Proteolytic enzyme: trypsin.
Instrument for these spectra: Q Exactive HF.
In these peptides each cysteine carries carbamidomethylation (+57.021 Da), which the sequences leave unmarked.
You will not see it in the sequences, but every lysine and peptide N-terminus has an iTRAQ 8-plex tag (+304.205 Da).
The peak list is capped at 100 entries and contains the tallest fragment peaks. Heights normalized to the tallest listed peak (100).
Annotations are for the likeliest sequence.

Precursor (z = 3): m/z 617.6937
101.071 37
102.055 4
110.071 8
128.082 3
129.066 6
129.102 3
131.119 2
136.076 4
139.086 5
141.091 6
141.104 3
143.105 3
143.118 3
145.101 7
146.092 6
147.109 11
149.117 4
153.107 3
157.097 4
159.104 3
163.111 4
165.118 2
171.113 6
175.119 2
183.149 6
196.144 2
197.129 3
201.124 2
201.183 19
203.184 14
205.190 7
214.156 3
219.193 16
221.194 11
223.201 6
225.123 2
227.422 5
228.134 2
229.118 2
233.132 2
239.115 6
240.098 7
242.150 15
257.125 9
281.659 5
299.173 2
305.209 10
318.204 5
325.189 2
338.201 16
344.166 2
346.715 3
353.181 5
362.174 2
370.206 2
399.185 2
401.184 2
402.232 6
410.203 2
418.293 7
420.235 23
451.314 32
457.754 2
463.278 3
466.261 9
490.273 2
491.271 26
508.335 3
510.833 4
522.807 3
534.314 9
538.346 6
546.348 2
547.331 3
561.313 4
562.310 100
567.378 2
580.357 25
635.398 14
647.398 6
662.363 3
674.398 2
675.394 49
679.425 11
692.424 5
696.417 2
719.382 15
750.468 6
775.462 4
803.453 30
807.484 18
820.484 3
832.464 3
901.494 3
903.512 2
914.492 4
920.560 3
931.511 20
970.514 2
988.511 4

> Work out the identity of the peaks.
451.31 y1; 580.36 y2; 679.43 y3; 750.47 y4; 807.48 y5; 920.56 y6; 420.24 b1; 491.27 b2; 562.31 b3; 675.39 b4; 803.45 b5; 931.51 b6; 914.49 b6-NH3; 463.28 a2; 534.31 a3; 647.40 a4; 903.51 a6; 129.07 int(GA); 143.12 int(LG-CO); 171.11 int(LG); 214.16 int(LQ-CO); 228.13 int(GAV); 229.12 int(VE); 242.15 int(LQ); 257.13 int(QQ); 370.21 int(LQQ); 101.07 imm(Q); 102.06 imm(E); 305.21 whole tag

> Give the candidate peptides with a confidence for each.
DAALQQLGAVEK
Confidence: 99%

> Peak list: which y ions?
y1, y2, y3, y4, y5 and y6.

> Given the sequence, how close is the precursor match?
The calculated m/z is 617.6980, so the error is -7.0 ppm.

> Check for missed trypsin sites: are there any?
No.

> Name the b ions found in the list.
b1, b2, b3, b4, b5 and b6.